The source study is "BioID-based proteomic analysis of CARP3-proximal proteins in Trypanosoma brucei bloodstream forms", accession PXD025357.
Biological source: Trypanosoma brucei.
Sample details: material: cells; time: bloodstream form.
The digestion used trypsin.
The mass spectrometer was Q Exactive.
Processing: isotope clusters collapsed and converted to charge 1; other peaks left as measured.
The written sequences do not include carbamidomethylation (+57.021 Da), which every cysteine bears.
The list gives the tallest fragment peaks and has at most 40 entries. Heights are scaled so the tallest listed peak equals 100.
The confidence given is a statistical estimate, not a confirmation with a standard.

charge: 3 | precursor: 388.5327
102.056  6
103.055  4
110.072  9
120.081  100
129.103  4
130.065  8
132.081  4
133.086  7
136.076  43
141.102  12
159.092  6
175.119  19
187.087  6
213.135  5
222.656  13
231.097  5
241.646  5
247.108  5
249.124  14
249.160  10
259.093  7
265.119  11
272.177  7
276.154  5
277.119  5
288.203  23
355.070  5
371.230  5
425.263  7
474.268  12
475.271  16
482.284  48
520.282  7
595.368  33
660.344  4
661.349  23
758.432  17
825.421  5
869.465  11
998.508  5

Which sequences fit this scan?
FEEYLGHLR - confident

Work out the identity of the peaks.
102.056 -> imm E | 110.072 -> imm H | 120.081 -> imm F | 136.076 -> imm Y | 175.119 -> y1+ | 213.135 -> y3++ | 231.097 -> internal-EE-CO | 241.646 -> y4++ | 249.124 -> a2+ | 259.093 -> internal-EE | 277.119 -> b2+ | 288.203 -> y2+ | 425.263 -> y3+ | 482.284 -> y4+ | 595.368 -> y5+ | 758.432 -> y6+ | 869.465 -> y7-H2O+ | 998.508 -> y8-H2O+

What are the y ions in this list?
y1, y2, y3, y4, y5 and y6.

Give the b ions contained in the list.
b2.

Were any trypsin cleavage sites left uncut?
No, none.

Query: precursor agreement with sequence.
The calculated m/z is 388.5330, so the error is -0.7 ppm.